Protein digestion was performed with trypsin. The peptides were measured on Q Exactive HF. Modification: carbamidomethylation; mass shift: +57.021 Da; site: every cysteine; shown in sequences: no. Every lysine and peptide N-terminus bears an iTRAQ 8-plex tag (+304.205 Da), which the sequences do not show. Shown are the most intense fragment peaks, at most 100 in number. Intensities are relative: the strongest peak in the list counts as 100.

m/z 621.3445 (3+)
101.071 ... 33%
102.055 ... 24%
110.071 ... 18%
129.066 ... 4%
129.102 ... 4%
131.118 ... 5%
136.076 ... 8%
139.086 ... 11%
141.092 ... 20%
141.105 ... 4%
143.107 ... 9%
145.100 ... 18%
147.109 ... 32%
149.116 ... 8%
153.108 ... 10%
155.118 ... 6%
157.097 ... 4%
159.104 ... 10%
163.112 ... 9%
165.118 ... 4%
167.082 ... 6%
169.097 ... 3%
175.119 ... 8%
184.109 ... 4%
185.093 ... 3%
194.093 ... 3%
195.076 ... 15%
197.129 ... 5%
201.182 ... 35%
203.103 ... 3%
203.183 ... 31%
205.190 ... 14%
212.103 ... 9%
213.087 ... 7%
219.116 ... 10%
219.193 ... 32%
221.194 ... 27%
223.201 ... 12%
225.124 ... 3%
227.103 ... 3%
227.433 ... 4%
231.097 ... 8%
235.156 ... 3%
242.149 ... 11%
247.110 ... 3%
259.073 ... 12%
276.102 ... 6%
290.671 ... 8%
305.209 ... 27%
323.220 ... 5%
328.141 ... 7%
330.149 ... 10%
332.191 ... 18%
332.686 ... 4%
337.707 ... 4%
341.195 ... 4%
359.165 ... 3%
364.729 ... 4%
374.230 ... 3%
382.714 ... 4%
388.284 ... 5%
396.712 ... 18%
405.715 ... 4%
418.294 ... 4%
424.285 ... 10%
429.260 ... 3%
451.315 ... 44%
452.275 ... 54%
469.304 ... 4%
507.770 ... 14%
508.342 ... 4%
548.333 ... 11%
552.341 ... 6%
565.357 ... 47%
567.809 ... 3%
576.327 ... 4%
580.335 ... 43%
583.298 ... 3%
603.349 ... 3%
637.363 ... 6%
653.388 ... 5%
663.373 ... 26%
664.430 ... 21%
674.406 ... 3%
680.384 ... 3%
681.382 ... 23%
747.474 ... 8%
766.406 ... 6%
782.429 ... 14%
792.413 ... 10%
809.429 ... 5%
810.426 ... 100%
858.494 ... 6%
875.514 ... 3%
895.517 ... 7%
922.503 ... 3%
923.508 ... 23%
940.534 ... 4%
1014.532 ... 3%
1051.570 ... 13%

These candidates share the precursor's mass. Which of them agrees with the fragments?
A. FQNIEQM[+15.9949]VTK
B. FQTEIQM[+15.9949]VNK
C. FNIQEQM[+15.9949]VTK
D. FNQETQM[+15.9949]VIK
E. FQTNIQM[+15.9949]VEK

B fits best. The b and y ion matches total 3 for A, 9 for B, 2 for C, 2 for D and 4 for E.

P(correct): 99%
Explained peaks:
101.071	imm. Q
102.055	imm. E
305.209	tag ion
424.285	a1
451.315	y1
452.275	b1
548.333	y2-NH3
552.341	a2
565.357	y2
580.335	b2
653.388	a3
663.373	b3-H2O
664.430	y3
681.382	b3
782.429	a4
792.413	b4-H2O
810.426	b4
875.514	y5-CH4SO
895.517	a5
923.508	b5
1051.570	b6